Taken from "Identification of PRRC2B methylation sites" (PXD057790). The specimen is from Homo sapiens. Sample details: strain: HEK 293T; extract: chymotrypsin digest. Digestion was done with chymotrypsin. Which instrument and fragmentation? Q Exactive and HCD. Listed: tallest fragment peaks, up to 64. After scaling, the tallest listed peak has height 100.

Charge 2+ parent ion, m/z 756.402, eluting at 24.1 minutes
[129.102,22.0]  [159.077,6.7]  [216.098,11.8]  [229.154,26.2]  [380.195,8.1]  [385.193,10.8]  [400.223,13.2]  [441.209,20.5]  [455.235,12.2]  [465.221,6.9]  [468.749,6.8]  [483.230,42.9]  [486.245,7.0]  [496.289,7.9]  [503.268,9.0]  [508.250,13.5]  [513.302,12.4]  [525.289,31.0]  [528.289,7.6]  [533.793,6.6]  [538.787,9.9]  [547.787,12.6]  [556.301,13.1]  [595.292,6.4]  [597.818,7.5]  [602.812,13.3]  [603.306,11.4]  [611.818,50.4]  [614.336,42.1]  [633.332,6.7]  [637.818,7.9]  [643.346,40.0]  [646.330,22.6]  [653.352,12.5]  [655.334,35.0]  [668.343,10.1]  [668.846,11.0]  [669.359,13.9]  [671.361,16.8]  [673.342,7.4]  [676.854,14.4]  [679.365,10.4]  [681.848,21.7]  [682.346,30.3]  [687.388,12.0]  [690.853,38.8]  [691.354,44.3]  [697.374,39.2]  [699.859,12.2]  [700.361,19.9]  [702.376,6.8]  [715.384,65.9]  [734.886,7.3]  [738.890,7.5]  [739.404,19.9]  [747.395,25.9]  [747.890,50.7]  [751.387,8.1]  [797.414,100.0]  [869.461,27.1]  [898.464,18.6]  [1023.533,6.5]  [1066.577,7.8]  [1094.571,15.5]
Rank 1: GGNRTKTPGPGAQSAL (prob. 99%)
Calculated monoisotopic mass: 1510.7852 Da
Matched intensity: 69%
Backbone bonds with an ion: 11 of 15
Protein match: Small ribosomal subunit protein uS11 (RPS14, P62263)
Residues: 101-116
Protein's organism: Homo sapiens
Specificity: one end was not made by the enzyme
What each peak is:
ion	m/z
internal-SA	159.077
internal-QS	216.098
internal-PGPGA	380.195
b4	385.193
y4-H2O	400.223
internal-PGAQS	441.209
b5	486.245
b11-H2O++	503.268
internal-PGPGAQ	508.250
b12-H2O++	538.787
b12++	547.787
b13-H2O++	602.812
b13-NH3++	603.306
b13++	611.818
b6	614.336
y7	643.346
b14-H2O++	646.330
b14++	655.334
b15-H2O++	681.848
y8-H2O	682.346
a7	687.388
b15++	690.853
b15++ iso1	691.354
b7-H2O	697.374
y8	700.361
b7	715.384
precursor-H2O++	747.395
precursor-NH3++	747.890
y9	797.414
b9	869.461
y10	898.464
b11	1023.533
a12	1066.577
b12	1094.571